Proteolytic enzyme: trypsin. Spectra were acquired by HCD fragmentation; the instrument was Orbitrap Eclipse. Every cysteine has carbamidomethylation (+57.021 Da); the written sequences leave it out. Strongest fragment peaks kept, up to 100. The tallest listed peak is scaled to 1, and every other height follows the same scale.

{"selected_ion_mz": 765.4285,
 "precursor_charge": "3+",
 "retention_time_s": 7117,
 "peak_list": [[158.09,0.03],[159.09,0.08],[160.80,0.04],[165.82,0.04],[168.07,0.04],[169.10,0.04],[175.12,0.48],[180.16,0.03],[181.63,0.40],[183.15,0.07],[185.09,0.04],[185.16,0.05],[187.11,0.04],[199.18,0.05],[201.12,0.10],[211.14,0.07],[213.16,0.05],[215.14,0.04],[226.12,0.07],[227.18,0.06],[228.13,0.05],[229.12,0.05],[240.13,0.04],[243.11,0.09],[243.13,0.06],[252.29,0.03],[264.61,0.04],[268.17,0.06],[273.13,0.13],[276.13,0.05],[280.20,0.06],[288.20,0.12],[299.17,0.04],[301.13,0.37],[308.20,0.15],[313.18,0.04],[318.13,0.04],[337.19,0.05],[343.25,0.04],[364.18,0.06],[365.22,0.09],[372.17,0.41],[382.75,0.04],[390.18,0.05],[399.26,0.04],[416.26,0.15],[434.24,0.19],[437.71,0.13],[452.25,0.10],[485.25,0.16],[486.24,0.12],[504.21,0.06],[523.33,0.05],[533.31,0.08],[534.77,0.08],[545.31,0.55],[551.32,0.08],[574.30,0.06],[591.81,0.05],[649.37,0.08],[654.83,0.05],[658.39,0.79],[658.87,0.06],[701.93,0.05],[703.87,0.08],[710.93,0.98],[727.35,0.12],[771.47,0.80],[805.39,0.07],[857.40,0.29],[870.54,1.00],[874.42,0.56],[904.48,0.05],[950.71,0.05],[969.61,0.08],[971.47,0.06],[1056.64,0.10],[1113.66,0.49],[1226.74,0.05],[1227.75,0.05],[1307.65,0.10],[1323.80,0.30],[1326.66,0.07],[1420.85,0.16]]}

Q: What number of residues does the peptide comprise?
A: Number of residues: 20.

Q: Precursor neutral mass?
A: Evaluating 3 × (m/z − 1.00728) gives 2293.264 Da.

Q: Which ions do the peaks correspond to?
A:
y1 175.12
y2 288.20
y3 416.26
y4 545.31
y5 658.39
y6 771.47
y7 870.54
y8 969.61
y9 1056.64
y10 1113.66
y11 1226.74
y12 1323.80
y13 1420.85
y13 2+ 710.93
b2 301.13
b3 372.17
b4 485.25
b6 727.35
b7 874.42
b8 971.47
y1-NH3 158.09
y13-H2O 2+ 701.93
b7-NH3 857.40
b12-H2O 1307.65
a2 273.13
internal SV-H2O 169.10
internal PL-CO 183.15
internal VL-CO 185.16
internal SV 187.11
internal LL-CO 199.18
internal PL 211.14
internal VL 213.16
internal LE-CO 215.14
internal LL 227.18
internal QN 243.11
internal LE 243.13
internal PLG 268.17
internal PPL 308.20
internal PPLG 365.22
internal QNF 390.18
internal SVVL 399.26
internal PPLGS 452.25
internal PPLGSV 551.32
immonium W 159.09
y11 isotope 1227.75

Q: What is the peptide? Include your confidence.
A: NWAIQNFPPLGSVVLLEQLR (0.99)

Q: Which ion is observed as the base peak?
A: At m/z 870.54 the ion is y7, which denotes the last 7 residues (VLLEQLR), charge 1+.

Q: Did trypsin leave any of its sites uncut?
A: No.

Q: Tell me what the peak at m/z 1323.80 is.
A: The signal at m/z 1323.80 is annotated y12: the last 12 residues (PLGSVVLLEQLR), charge 1+.

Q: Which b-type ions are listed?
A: b2, b3, b4, b6, b7 and b8.